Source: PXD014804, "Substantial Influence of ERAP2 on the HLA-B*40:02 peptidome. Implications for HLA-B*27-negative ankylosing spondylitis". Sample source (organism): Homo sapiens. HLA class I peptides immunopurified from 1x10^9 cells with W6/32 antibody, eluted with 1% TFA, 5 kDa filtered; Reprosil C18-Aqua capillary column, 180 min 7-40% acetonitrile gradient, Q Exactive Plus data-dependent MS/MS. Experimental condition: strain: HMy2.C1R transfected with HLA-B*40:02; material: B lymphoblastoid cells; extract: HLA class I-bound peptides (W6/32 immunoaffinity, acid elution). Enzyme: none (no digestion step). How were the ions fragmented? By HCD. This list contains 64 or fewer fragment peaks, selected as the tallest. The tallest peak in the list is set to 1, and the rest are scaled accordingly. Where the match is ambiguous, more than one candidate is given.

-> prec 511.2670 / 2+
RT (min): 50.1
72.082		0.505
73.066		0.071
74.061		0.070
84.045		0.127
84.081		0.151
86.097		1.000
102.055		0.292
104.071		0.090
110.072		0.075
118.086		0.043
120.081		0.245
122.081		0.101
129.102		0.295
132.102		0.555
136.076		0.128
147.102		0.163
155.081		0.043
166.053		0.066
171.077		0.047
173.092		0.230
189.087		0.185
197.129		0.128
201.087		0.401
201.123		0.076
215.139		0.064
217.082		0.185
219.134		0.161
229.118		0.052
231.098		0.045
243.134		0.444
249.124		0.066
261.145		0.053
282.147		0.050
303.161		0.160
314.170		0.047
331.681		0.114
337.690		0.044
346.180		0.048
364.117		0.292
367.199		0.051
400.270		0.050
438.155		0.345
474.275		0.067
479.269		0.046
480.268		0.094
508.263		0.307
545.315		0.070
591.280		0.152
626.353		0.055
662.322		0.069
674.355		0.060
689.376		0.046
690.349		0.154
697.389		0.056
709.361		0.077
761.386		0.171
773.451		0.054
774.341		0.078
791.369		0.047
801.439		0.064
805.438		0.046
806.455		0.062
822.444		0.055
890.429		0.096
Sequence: SEKM[+15.9949]VVAEL
Reliability: secure
Chemical formula: C43H76N10O16S
Theoretical neutral mass: 1020.5161 Da
Mass error: +3.2 ppm
Intensity explained: 47%
Bond coverage: 5 of 8
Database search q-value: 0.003
Protein: A-kinase anchor protein 9 (AKAP9, Q99996)
Position in protein: 3156-3164
Neutral mass: 1020.519 Da
Annotated peaks:
| m/z | ion |
|---|---|
| 72.082 | V immonium |
| 84.045 | E-H2O immonium |
| 84.081 | K-NH3 immonium |
| 86.097 | L/I immonium |
| 102.055 | E immonium |
| 132.102 | y1 |
| 189.087 | a2 |
| 217.082 | b2 |
| 243.134 | y2-H2O |
| 261.145 | y2 |
| 314.170 | y3-H2O |
| 346.180 | internal-M[+15.9949]VV |
| 474.275 | internal-KM[+15.9949]VV |
| 479.269 | precursor-CH4SO^2 |
| 591.280 | b5 |
| 626.353 | b6-CH4SO |
| 690.349 | b6 |
| 697.389 | b7-CH4SO |
| 761.386 | b7 |
| 890.429 | b8 |